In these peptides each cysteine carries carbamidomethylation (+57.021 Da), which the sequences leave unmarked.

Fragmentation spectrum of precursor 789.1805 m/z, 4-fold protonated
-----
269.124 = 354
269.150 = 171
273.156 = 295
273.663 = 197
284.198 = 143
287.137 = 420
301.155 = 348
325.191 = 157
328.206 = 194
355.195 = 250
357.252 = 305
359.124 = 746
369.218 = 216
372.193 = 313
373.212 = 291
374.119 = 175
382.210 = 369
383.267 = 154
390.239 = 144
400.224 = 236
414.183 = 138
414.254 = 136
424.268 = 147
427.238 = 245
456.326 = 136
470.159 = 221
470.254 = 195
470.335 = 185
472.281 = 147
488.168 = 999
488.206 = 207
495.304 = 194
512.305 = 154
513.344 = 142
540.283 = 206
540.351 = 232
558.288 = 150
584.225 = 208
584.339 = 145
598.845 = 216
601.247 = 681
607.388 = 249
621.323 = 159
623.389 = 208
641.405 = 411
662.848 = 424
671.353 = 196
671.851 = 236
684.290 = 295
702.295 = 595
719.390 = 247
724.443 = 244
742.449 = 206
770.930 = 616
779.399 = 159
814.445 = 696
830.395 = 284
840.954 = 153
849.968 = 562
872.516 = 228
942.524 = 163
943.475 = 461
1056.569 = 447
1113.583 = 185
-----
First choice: NDEELTKLLGGATIASGGVMPNIHQHLLPK
Match probability: 99%
Monoisotopic mass: 3152.6652 Da
Error: +8.8 ppm
Backbone bonds with an ion: 18 of 29
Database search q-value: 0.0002
Protein: Histone H2A (LOC123425799, F2D4K3)
Species: Hordeum vulgare
Measured neutral mass: 3152.693 Da
Interpreted peaks:
| m/z | ion |
|---|---|
| 357.252 | y(3) +LPK |
| 470.335 | y(4) +L |
| 607.388 | y(5) +H |
| 872.516 | y(7) +HQ |
| 598.845 | y(10)^2+ +PNI |
| 770.930 | y(14)^2+ |
| 814.445 | y(15)^2+ +S |
| 849.968 | y(16)^2+ +A |
| 359.124 | b(3) +NDE |
| 488.168 | b(4) +E |
| 601.247 | b(5) +L |
| 702.295 | b(6) +T |
| 830.395 | b(7) +K |
| 943.475 | b(8) +L |
| 1056.569 | b(9) +L |
| 1113.583 | b(10) +G |
| 621.323 | b(12)^2+ +GA |
| 671.851 | b(13)^2+ +T |
| 840.954 | y(16)-18^2+ |
| 470.159 | b(4)-18 |
| 584.225 | b(5)-17 |
| 684.290 | b(6)-18 |
| 662.848 | b(13)-18^2+ |
| 719.390 | b(14)-18^2+ |
| 284.198 | int LLG |
| 287.137 | int GGAT |
| 301.155 | int SGGV |
| 325.191 | int PNI |
| 373.212 | int TIAS |
| 374.119 | int DEE |
| 472.281 | int ELTK |

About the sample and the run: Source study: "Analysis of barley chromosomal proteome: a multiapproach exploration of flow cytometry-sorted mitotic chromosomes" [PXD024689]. organism=Hordeum vulgare. Sample conditions: strain: Morex. For digestion, trypsin was used. Instrument of acquisition: maXis.